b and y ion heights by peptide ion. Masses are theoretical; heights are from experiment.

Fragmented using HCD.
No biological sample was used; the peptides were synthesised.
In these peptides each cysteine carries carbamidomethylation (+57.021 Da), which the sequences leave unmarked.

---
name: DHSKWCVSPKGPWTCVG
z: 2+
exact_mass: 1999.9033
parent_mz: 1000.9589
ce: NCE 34
msms:
  175.108: 9  # y2
  253.093: 999  # b2
  335.138: 50  # y3
  340.125: 340  # b3
  436.186: 33  # y4
  468.220: 155  # b4
  549.245: 11  # b9²⁺
  641.803: 15  # b11²⁺
  654.299: 156  # b5
  719.318: 81  # y6
  776.340: 82  # y7
  783.370: 21  # b13²⁺
  814.330: 85  # b6
  833.893: 14  # b14²⁺
  904.435: 47  # y8
  913.398: 124  # b7
  913.909: 16  # b15²⁺
  943.445: 34  # y16²⁺
  1001.487: 350  # y9
  1088.519: 125  # y10
  1097.483: 13  # b9
  1187.588: 23  # y11
  1225.578: 25  # b10
  1282.600: 18  # b11
  1347.618: 39  # y12

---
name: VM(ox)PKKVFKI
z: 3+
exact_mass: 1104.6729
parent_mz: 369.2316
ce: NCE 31
msms:
  132.102: 484  # y1
  247.111: 382  # b2
  260.197: 987  # y2
  381.765: 156  # y6²⁺
  407.265: 638  # y3
  430.292: 999  # y7²⁺
  503.810: 274  # y8²⁺
  506.334: 320  # y4
  634.429: 769  # y5
  762.524: 526  # y6
  859.576: 100  # y7

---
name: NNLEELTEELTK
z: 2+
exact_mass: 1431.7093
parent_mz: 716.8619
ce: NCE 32
msms:
  147.113: 122  # y1
  229.093: 999  # b2
  248.160: 176  # y2
  342.177: 392  # b3
  361.245: 140  # y3
  471.220: 64  # b4
  490.287: 164  # y4
  600.262: 27  # b5
  619.330: 141  # y5
  720.377: 380  # y6
  833.461: 290  # y7
  962.504: 397  # y8
  1091.547: 523  # y9
  1204.631: 224  # y10

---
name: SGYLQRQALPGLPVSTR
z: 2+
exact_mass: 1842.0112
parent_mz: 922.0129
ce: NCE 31
msms:
  175.119: 314  # y1
  276.167: 28  # y2
  308.124: 175  # b3
  363.199: 31  # y3
  421.208: 50  # b4
  452.735: 25  # b8²⁺
  509.277: 30  # b9²⁺
  549.267: 31  # b5
  559.320: 391  # y5
  647.883: 38  # y12²⁺
  705.368: 166  # b6
  711.912: 39  # y13²⁺
  826.478: 999  # y8
  833.426: 75  # b7
  904.464: 192  # b8
  939.562: 214  # y9
  1010.599: 200  # y10
  1017.548: 543  # b9
  1138.658: 300  # y11
  1171.622: 28  # b11
  1284.706: 429  # b12
  1480.827: 72  # b14
  1668.907: 66  # b16

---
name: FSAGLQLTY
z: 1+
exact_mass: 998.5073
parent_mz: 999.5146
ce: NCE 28
msms:
  182.081: 58  # y1
  283.129: 118  # y2
  363.166: 160  # b4
  476.250: 286  # b5
  524.271: 163  # y4
  604.309: 999  # b6
  717.393: 392  # b7
  765.414: 51  # y7
  818.441: 250  # b8
  852.446: 52  # y8

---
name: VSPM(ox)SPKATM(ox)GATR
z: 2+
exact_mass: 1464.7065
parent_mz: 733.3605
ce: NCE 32
msms:
  175.119: 54  # y1
  187.108: 72  # b2
  474.750: 75  # y9²⁺
  518.266: 114  # y10²⁺
  591.784: 30  # y11²⁺
  640.310: 999  # y12²⁺
  683.826: 194  # y13²⁺
  723.345: 47  # y7
  948.493: 317  # y9
  1035.525: 153  # y10

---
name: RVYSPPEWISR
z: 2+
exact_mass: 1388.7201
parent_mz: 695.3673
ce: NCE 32
msms:
  175.119: 490  # y1
  256.177: 54  # b2
  262.151: 89  # y2
  302.166: 40  # b5²⁺
  350.692: 39  # b6²⁺
  375.235: 42  # y3
  394.208: 10  # y6²⁺
  415.214: 33  # b7²⁺
  419.240: 74  # b3
  442.735: 162  # y7²⁺
  506.272: 231  # b4
  508.253: 70  # b8²⁺
  561.314: 571  # y4
  564.795: 21  # b9²⁺
  603.325: 19  # b5
  608.311: 22  # b10²⁺
  690.357: 26  # y5
  700.378: 17  # b6
  787.410: 125  # y6
  829.420: 999  # b7
  884.462: 510  # y7
  971.495: 249  # y8
  1015.500: 374  # b8
  1128.584: 156  # b9
  1134.558: 404  # y9
  1215.616: 162  # b10
  1233.626: 446  # y10

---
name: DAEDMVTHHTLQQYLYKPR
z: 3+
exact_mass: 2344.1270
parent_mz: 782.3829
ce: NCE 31
msms:
  175.119: 170  # y1
  187.071: 999  # b2
  272.172: 515  # y2
  316.114: 356  # b3
  338.711: 71  # y5²⁺
  400.267: 330  # y3
  420.242: 99  # y6²⁺
  431.141: 619  # b4
  484.272: 45  # y7²⁺
  518.711: 74  # b9²⁺
  548.301: 82  # y8²⁺
  562.181: 227  # b5
  563.330: 780  # y4
  569.235: 339  # b10²⁺
  604.843: 64  # y9²⁺
  625.777: 187  # b11²⁺
  655.367: 97  # y10²⁺
  661.250: 81  # b6
  676.414: 743  # y5
  689.806: 436  # b12²⁺
  723.896: 587  # y11²⁺
  753.836: 528  # b13²⁺
  792.426: 622  # y12²⁺
  835.367: 220  # b14²⁺
  839.477: 841  # y6
  842.950: 936  # y13²⁺
  891.909: 55  # b15²⁺
  892.484: 591  # y14²⁺
  899.356: 62  # b8
  958.004: 504  # y15²⁺
  967.536: 574  # y7
  973.441: 38  # b16²⁺
  1015.517: 981  # y16²⁺
  1036.415: 119  # b9
  1080.039: 507  # y17²⁺
  1095.595: 542  # y8
  1137.463: 77  # b10
  1208.679: 228  # y9
  1250.547: 89  # b11
  1309.726: 387  # y10
  1378.606: 69  # b12
  1446.785: 299  # y11
  1506.664: 30  # b13
  1684.892: 35  # y13

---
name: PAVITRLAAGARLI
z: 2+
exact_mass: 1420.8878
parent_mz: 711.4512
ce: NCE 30
msms:
  169.097: 315  # b2
  268.166: 485  # b3
  381.250: 72  # b4
  589.362: 999  # b12²⁺
  600.383: 157  # y6
  638.398: 120  # b6
  645.904: 152  # b13²⁺
  671.420: 194  # y7
  751.482: 84  # b7
  784.504: 325  # y8
  822.520: 169  # b8
  893.557: 120  # b9

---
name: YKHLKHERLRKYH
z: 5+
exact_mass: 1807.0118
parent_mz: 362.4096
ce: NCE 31
msms:
  156.077: 741  # y1
  292.166: 73  # b2
  364.874: 78  # b8³⁺
  380.212: 762  # y8³⁺
  422.911: 359  # y9³⁺
  429.224: 88  # b3
  436.764: 101  # y6²⁺
  447.235: 89  # y3
  454.602: 82  # b10³⁺
  460.605: 893  # y10³⁺
  501.286: 476  # y7²⁺
  506.292: 999  # y11³⁺
  569.815: 447  # y8²⁺
  633.863: 411  # y9²⁺
  690.405: 498  # y10²⁺

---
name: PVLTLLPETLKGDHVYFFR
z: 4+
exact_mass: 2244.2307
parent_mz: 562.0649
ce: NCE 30
msms:
  175.119: 50  # y1
  197.128: 334  # b2
  310.213: 350  # b3
  411.260: 95  # b4
  434.727: 25  # y6²⁺
  461.579: 32  # y11³⁺
  469.256: 99  # y3
  505.624: 32  # b14³⁺
  524.344: 166  # b5
  536.944: 510  # y13³⁺
  574.638: 140  # y14³⁺
  584.799: 68  # y9²⁺
  632.319: 237  # y4
  637.428: 77  # b6
  641.341: 65  # y10²⁺
  646.016: 47  # y16³⁺
  683.710: 66  # y17³⁺
  691.864: 178  # y11²⁺
  731.388: 31  # y5
  756.386: 84  # y12²⁺
  757.932: 49  # b14²⁺
  804.912: 999  # y13²⁺
  861.454: 149  # y14²⁺
  868.446: 40  # y6
  917.996: 88  # y15²⁺
  968.520: 70  # y16²⁺
  1040.495: 69  # y8

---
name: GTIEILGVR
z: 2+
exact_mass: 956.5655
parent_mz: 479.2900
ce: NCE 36
msms:
  159.076: 85  # b2
  175.119: 265  # y1
  222.650: 7  # y4²⁺
  272.160: 39  # b3
  274.187: 38  # y2
  331.209: 411  # y3
  401.203: 69  # b4
  444.293: 586  # y4
  514.287: 6  # b5
  557.377: 792  # y5
  684.393: 5  # b7
  686.420: 999  # y6
  799.504: 245  # y7